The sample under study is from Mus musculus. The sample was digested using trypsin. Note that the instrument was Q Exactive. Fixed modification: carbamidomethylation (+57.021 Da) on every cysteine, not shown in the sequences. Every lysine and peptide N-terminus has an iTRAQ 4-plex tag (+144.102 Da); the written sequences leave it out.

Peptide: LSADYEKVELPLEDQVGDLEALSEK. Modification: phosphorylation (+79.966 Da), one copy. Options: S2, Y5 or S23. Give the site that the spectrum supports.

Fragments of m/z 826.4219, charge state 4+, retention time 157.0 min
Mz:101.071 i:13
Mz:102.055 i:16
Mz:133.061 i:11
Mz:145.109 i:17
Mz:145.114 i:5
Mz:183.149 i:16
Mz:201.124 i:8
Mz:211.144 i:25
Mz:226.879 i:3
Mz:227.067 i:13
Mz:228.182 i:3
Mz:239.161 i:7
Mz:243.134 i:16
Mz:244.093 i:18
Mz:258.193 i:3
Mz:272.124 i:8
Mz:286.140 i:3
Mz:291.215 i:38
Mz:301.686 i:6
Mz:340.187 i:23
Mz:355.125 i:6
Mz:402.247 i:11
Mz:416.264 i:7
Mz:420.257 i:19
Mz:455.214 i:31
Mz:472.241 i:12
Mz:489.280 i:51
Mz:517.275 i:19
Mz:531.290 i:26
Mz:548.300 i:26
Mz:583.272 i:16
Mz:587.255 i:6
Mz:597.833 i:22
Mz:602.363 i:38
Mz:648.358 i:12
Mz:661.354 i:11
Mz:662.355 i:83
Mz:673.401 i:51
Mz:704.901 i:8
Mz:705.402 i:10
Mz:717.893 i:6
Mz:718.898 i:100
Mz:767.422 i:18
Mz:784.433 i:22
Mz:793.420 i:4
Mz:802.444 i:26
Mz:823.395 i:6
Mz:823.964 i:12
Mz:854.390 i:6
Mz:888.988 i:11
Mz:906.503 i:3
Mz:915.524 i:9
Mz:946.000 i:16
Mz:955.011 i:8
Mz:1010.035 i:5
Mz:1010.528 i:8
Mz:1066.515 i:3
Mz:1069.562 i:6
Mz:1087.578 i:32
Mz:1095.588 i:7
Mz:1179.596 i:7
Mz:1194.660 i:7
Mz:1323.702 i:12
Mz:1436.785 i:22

On the basis of b7++ at 548.300, b9++ at 662.355 and b10++ at 718.898, the site that fits is S23, not Y5. The observation of b7++ at 548.300, b9++ at 662.355 and b10++ at 718.898 is consistent with S23 and inconsistent with S2. The modified site is S23, giving LSADYEKVELPLEDQVGDLEALS[+79.9663]EK.

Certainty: 0.99
Peak identities: 291.215 = y1+, 420.257 = y2+, 587.255 = y3+, 258.193 = b1+, 416.264 = b3+, 531.290 = b4+, 823.395 = b6+, 1095.588 = b7+, 548.300 = b7++, 1194.660 = b8+, 597.833 = b8++, 1323.702 = b9+, 662.355 = b9++, 1436.785 = b10+, 718.898 = b10++, 767.422 = b11++, 823.964 = b12++, 946.000 = b14++, 1010.035 = b15++, 402.247 = y2-H2O+, 489.280 = y3-H3PO4+, 602.363 = y4-H3PO4+, 301.686 = y4-H3PO4++, 673.401 = y5-H3PO4+, 802.444 = y6-H3PO4+, 915.524 = y7-H3PO4+, 1087.578 = y9-H3PO4+, 183.149 = int. LP-CO, 211.144 = int. LP, 243.134 = int. EL, 244.093 = int. DQ, 272.124 = int. VGD, 286.140 = int. GDL, 340.187 = int. ELP, 455.214 = int. PLED, 583.272 = int. PLEDQ, 101.071 = immonium Q, 102.055 = immonium E, 145.109 = intact tag